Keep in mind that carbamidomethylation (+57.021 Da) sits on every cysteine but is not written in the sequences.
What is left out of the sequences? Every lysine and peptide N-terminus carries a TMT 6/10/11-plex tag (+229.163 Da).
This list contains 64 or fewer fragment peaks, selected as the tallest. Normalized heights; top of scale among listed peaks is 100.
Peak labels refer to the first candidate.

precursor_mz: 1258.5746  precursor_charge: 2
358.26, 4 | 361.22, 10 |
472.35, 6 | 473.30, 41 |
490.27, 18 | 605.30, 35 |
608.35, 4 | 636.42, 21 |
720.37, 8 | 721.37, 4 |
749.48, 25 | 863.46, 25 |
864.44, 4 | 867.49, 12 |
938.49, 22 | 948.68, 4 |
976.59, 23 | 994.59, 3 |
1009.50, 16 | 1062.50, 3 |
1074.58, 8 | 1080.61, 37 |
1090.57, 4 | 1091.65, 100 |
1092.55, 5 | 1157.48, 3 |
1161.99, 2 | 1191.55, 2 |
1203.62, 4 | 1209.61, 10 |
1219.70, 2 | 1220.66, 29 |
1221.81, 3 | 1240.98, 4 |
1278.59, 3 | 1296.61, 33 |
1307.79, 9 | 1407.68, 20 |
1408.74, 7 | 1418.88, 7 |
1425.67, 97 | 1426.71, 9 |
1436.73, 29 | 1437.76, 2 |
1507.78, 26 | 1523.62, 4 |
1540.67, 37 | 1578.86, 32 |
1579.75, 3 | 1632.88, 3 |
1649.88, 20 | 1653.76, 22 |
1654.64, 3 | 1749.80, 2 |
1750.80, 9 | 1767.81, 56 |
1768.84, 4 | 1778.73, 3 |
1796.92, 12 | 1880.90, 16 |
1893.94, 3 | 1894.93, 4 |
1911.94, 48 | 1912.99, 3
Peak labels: 1091.65 is b7, 1425.67 is y12, 1767.81 is y15, 1911.94 is b15, 473.30 is b2, 1540.67 is y13, 1080.61 is y9, 605.30 is y4, 1296.61 is y11, 1578.86 is b12, 1436.73 is b10, 1220.66 is b8, 1507.78 is b11, 863.46 is b5, 749.48 is b4, 976.59 is b6, 938.49 is y7, 1653.76 is y14, 636.42 is b3, 1649.88 is b13, 1407.68 is y12-H2O, 490.27 is y3, 1880.90 is y16, 1009.50 is y8, 1796.92 is b14, 867.49 is y6, 1209.61 is y10, 361.22 is y2, 1307.79 is b9, 1750.80 is y15-NH3, 1426.71 is y12 iso1, 1074.58 is b7-NH3, 720.37 is y5, 472.35 is y3-H2O, 1092.55 is b7 iso1, 1894.93 is b15-NH3, 1203.62 is b8-NH3, 1768.84 is y15 iso1, 358.26 is b1, 608.35 is a3, 948.68 is a6, 1523.62 is y13-NH3, 864.44 is b5 iso1, 1221.81 is b8 iso1, 1278.59 is y11-H2O, 1912.99 is b15 iso1, 1654.64 is y14 iso1, 1579.75 is b12 iso1, 1632.88 is b13-NH3, 1893.94 is b15-H2O, 1062.50 is y9-H2O, 1191.55 is y10-H2O, 1437.76 is b10 iso1, 1749.80 is y15-H2O
Top candidate: QDYINLDESEAAAFDDEWR 99%
Chemical formula: C107[13C]4H159N26[15N]O40 | Precursor mass error: +0.2 ppm | Taxon: Homo sapiens | Stretches of unproven order: W18-R19

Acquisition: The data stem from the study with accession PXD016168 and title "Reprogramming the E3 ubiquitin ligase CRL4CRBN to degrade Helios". This sample is of Homo sapiens origin. Experimental condition: run type: fraction series; strain: Jurkat; material: cells; health: T-cell acute lymphoblastic leukemia cell line; time: 4 hours; tmt channels: vehicle (DMSO) x3, ALV1 1 µM, ALV2 1 µM; fraction: 14. The protease used was trypsin. Data were collected with CID fragmentation on Orbitrap Fusion Lumos. Fragment masses are of low resolution, good to about 0.5 m/z.